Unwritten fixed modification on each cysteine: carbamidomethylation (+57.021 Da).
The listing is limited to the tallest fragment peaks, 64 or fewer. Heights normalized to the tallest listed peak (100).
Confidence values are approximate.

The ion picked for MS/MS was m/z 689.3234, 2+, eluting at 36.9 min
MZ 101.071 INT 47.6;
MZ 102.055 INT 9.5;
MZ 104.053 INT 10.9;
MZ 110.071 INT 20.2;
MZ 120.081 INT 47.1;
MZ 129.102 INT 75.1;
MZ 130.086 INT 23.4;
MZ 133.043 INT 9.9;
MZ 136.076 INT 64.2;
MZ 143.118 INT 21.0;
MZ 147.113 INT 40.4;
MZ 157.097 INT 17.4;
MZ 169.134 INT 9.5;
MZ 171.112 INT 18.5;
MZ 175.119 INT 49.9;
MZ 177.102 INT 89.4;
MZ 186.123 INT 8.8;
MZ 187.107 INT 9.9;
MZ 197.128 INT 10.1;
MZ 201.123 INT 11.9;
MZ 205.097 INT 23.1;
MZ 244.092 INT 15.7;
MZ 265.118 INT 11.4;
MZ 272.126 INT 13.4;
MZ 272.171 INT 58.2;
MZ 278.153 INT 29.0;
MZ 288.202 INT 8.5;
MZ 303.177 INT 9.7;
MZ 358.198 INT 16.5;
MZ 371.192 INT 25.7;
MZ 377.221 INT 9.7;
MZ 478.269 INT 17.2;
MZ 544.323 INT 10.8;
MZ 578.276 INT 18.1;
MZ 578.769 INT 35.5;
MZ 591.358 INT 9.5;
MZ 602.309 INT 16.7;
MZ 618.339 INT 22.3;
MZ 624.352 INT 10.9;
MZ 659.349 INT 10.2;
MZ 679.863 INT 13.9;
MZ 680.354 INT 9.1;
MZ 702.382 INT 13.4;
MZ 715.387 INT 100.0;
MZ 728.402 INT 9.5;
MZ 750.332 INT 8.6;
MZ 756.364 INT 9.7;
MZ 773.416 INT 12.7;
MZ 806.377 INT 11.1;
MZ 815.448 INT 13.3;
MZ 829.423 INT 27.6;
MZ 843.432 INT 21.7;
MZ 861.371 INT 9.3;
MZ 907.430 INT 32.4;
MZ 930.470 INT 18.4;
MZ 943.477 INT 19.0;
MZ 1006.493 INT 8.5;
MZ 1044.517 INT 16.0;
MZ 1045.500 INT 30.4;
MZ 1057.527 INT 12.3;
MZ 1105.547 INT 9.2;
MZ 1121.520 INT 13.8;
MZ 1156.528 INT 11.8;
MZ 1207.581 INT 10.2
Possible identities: {"GFQDN(deam)SHLTVMK": "probable, 90%"}
PTMs: deamidation on N5; Error: -5.2 ppm; Matched intensity: 40%; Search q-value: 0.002; Residues whose order the peaks leave open: G1-F2, S6-H7
Matched peaks:
Imm-Q	101.071
Imm-M	104.053
Imm-H	110.071
Imm-F	120.081
y1-H2O	129.102
y1-NH3	130.086
y1	147.113
a2	177.102
b2	205.097
y2	278.153
y3	377.221
y4	478.269
y10-H2O 2+	578.276
y10-NH3 2+	578.769
y5	591.358
y7	815.448
y8	930.470
y9	1045.500
y10-NH3	1156.528

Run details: organism=Moorella thermoacetica ATCC 39073. Sample details: strain: ATCC 39073; material: spores; treatment: sporulation at 55 °C; medium: meat liver agar; extract: total spore protein extract. The peptides come from proteins digested with trypsin. Mass spectrometer: Exactive Plus. Fragmentation method: HCD.